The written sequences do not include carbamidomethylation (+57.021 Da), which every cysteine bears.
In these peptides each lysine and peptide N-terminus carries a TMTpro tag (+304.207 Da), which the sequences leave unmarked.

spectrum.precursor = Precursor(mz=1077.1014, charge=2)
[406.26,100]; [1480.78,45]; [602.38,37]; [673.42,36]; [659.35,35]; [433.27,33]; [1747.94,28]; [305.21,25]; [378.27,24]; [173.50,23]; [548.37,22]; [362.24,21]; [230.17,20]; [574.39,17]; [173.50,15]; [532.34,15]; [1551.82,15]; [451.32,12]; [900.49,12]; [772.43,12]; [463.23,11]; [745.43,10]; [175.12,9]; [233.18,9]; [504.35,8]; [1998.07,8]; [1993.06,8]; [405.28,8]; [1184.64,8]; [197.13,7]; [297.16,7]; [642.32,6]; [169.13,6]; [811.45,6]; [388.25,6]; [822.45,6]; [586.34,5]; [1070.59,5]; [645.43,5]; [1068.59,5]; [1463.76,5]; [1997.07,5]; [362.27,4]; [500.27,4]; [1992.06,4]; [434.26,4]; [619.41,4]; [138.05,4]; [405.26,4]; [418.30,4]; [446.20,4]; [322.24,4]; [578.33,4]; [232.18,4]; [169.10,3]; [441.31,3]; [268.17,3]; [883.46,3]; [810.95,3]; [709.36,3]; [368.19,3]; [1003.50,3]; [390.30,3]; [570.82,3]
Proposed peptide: TPVAPAQNGIQLPVSNSR [99%]
PTMs: only the fixed ones
Monoisotopic mass: 2152.1925 Da
Mass error: -2.0 ppm
Matched intensity: 61%
Backbone bonds with an ion: 10 of 17
From protein: Tubulin--tyrosine ligase (Ttl, Q9QXJ0)
Precursor neutral mass: 2152.188 Da
Residues the ladder does not order: P2-V3, P5-Q7, G9-I10, P13-V14, S15-S17
Ions assigned:
406.26 → b1
1480.78 → y14
602.38 → b3
673.42 → b4
659.35 → y6
1747.94 → y17
305.21 → intact tag
378.27 → a1
574.39 → a3
1551.82 → y15
900.49 → y8
772.43 → y7
463.23 → y4
175.12 → y1
1184.64 → y11
197.13 → int(PV)
297.16 → int(PAQ)
642.32 → y6-NH3
169.13 → int(PV-CO)
1070.59 → y10
645.43 → a4
1068.59 → precursor-NH3++
1463.76 → y14-NH3
446.20 → y4-NH3
169.10 → int(AP)
268.17 → int(PVA)
883.46 → y8-NH3
368.19 → int(APAQ)

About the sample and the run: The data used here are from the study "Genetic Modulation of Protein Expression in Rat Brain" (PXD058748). The biological material was derived from Rattus norvegicus. The sample: material: whole brain. Digestion protease: trypsin. The spectra come from Orbitrap Fusion, and fragmentation was by HCD.